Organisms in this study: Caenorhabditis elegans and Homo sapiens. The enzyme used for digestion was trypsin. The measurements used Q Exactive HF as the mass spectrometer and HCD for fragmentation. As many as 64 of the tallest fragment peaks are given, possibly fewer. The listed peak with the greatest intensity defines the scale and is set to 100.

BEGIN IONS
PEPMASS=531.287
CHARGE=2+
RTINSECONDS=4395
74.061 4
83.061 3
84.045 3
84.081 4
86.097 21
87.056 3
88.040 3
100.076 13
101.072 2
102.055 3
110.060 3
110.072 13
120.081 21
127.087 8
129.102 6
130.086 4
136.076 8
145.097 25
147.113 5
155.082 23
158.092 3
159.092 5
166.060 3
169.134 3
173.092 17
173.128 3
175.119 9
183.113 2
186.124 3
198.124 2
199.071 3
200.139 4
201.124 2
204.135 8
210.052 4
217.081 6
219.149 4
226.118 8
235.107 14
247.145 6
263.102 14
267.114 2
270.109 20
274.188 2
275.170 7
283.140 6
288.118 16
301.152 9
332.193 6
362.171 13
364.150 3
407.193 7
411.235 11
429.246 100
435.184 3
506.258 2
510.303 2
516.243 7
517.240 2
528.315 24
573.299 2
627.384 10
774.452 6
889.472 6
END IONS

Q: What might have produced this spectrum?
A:
1. ATDFVVPGAGK (confident)

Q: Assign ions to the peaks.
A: 74.06 (Imm-T), 84.08 (Imm-K-17), 88.04 (Imm-D), 120.08 (Imm-F), 129.10 (y_1-18), 130.09 (y_1-17), 145.10 (a_2), 147.11 (y_1), 155.08 (b_2-18), 173.09 (b_2), 186.12 (y_2-18), 199.07 (int TD-18), 204.14 (y_2), 217.08 (int TD), 219.15 (int FV-28), 226.12 (int PGA), 235.11 (int DF-28), 247.15 (int FV), 263.10 (int DF), 270.11 (b_3-18), 275.17 (y_3), 283.14 (int PGAG), 288.12 (b_3), 332.19 (y_4), 362.17 (int DFV), 364.15 (int TDF), 407.19 (a_4), 429.25 (y_5), 435.18 (b_4), 516.24 (b_5-18), 528.32 (y_6), 627.38 (y_7), 774.45 (y_8), 889.47 (y_9)

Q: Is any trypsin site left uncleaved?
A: Count: 0.

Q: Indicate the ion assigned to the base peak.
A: m/z 429.246 represents y_5, namely the last 5 residues (PGAGK), charge 1+.